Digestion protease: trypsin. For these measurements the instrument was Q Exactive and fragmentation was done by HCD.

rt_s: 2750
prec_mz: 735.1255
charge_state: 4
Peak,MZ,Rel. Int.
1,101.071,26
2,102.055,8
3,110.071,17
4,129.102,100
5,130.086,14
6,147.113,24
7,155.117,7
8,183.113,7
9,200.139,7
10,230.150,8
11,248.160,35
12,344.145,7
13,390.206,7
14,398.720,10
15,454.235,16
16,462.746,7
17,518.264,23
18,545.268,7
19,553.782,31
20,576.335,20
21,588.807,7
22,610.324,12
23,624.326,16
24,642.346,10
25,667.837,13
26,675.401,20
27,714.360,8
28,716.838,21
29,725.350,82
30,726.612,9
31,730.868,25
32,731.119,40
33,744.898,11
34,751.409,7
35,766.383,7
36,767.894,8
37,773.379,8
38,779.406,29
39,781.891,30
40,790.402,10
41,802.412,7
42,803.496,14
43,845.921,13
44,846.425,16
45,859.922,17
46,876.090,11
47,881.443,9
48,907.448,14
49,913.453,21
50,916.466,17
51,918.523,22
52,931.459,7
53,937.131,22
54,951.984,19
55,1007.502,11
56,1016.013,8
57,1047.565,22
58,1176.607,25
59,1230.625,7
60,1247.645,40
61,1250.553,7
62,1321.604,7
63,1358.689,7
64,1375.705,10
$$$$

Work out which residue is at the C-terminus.
Lysine, symbol K.

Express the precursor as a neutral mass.
2936.473 Da [(m/z − 1.00728) × 4].

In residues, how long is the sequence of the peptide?
Residues: 26.

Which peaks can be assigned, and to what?
101.071 imm Q, 102.055 imm E, 110.071 imm H, 129.102 y1-H2O, 130.086 y1-NH3, 147.113 y1, 183.113 b2-NH3, 200.139 b2, 230.150 y2-H2O, 248.160 y2, 344.145 internal LDD, 390.206 b7 2+, 454.235 b8 2+, 518.264 b9 2+, 545.268 b10-NH3 2+, 553.782 b10 2+, 576.335 y5, 588.807 y10 2+, 610.324 b11 2+, 624.326 y11 2+, 642.346 b6, 667.837 b12 2+, 675.401 y6, 716.838 b13-NH3 2+, 725.350 b13 2+, 730.868 parent-NH3 4+, 731.119 parent-NH3 4+ M+1, 744.898 y13 2+, 751.409 a7, 773.379 b14-NH3 2+, 779.406 b7, 781.891 b14 2+, 802.412 y14 2+, 803.496 y7, 845.921 b15 2+, 846.425 b15 2+ M+1, 859.922 y15 2+, 881.443 b16 2+, 913.453 y24 3+, 916.466 y16 2+, 918.523 y8, 937.131 y25 3+, 951.984 y17 2+, 1007.502 y18-NH3 2+, 1016.013 y18 2+, 1047.565 y9, 1176.607 y10, 1230.625 y11-NH3, 1247.645 y11, 1358.689 y12-NH3, 1375.705 y12

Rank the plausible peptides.
1) KALQ[+0.9840]EAHQQALDDLQAEEDKVNTLTK (confidence 95%)

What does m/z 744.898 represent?
The annotation at m/z 744.898 is y13 2+, which stands for the last 13 residues (LQAEEDKVNTLTK), charge 2+.

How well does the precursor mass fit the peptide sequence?
Against the calculated m/z of 735.1255, the error is +0.1 ppm.